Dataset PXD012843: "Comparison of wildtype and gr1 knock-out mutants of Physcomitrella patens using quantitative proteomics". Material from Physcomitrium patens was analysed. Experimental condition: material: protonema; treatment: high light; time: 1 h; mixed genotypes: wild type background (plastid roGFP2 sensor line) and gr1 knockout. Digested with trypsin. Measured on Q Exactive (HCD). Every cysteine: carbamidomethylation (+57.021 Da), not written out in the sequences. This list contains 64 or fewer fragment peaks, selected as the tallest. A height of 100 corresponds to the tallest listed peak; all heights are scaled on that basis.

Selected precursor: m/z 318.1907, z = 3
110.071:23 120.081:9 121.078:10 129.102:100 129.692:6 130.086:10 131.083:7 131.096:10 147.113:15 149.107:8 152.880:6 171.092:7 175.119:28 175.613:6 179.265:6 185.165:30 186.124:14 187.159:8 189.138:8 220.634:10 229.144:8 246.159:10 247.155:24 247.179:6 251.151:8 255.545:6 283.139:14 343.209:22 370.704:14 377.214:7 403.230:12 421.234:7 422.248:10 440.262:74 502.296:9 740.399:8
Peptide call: LVDGKPPAR (0.99)
Mods: none
Calculated mass: 951.5502 Da
Precursor mass error: +0.1 ppm
Intensity explained: 37%
Bonds covered: 5 of 8
Residues whose order the peaks leave open: L1-V2, D3-K5
Assigned peaks: 175.12 -> y1 | 185.17 -> a2 | 220.63 -> y4^2 | 246.16 -> y2 | 343.21 -> y3 | 370.70 -> y7^2 | 422.25 -> y4-H2O | 440.26 -> y4 | 740.40 -> y7